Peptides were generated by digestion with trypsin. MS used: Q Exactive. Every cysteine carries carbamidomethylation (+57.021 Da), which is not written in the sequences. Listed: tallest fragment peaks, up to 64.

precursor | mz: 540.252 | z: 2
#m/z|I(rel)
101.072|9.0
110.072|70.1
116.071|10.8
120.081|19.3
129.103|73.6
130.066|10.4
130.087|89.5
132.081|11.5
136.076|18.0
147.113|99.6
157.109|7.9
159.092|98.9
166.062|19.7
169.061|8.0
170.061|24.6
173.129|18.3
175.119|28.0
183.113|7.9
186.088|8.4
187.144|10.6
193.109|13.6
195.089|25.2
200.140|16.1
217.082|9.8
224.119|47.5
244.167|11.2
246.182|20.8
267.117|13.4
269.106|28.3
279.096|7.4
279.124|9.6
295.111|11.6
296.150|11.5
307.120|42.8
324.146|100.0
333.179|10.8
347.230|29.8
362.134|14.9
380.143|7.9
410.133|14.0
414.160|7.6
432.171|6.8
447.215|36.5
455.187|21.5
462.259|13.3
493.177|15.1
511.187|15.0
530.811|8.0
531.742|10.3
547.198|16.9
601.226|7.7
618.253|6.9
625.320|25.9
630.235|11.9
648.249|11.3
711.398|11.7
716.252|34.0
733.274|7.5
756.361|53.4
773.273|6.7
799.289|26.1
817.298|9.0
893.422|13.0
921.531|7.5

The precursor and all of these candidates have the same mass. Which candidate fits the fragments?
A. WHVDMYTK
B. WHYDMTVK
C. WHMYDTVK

Choice C (WHMYDTVK).

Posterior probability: 99%
Peak assignments: 110.072: H immonium; 129.103: y1-H2O; 130.087: y1-NH3; 136.076: Y immonium; 147.113: y1; 159.092: W immonium; 217.082: internal DT; 246.182: y2; 267.117: internal MY-CO; 269.106: internal HM; 279.096: internal YD; 295.111: internal MY; 296.150: a2; 324.146: b2; 347.230: y3; 362.134: internal YDT-H2O; 380.143: internal YDT; 432.171: internal HMY; 447.215: y7 2+; 455.187: b3; 462.259: y4; 511.187: internal MYDT; 531.742: prec-NH3 2+; 547.198: internal HMYD; 618.253: b4; 625.320: y5; 733.274: b5; 756.361: y6; 893.422: y7